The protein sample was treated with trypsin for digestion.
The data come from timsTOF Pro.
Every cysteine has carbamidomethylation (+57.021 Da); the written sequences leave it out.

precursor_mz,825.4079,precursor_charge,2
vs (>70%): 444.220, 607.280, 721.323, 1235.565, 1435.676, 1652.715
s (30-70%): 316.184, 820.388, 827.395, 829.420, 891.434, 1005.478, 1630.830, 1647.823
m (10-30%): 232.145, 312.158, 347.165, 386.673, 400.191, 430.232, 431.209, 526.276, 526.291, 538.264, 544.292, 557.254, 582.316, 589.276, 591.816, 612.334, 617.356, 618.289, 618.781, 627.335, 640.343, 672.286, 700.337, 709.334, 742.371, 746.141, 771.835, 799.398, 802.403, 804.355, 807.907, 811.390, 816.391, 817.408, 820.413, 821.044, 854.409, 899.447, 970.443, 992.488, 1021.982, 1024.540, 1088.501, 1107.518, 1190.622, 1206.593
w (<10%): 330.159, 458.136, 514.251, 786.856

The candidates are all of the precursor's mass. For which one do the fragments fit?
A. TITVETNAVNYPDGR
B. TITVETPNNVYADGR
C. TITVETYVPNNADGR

Choose A, TITVETNAVNYPDGR. b and y ions with a match: 14 for A, 8 for B and 8 for C.

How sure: secure
Assigned peaks:
m/z 232.145: y2
m/z 316.184: b3
m/z 347.165: y3
m/z 431.209: int(TVET)
m/z 444.220: y4
m/z 526.291: b5-H2O
m/z 544.292: b5
m/z 589.276: y5-H2O
m/z 607.280: y5
m/z 618.289: y11++
m/z 627.335: b6-H2O
m/z 709.334: y13-H2O++
m/z 721.323: y6
m/z 742.371: b7-NH3
m/z 816.391: parent-H2O++
m/z 820.388: y7
m/z 891.434: y8
m/z 1005.478: y9
m/z 1088.501: y10-H2O
m/z 1206.593: b11
m/z 1235.565: y11
m/z 1435.676: y13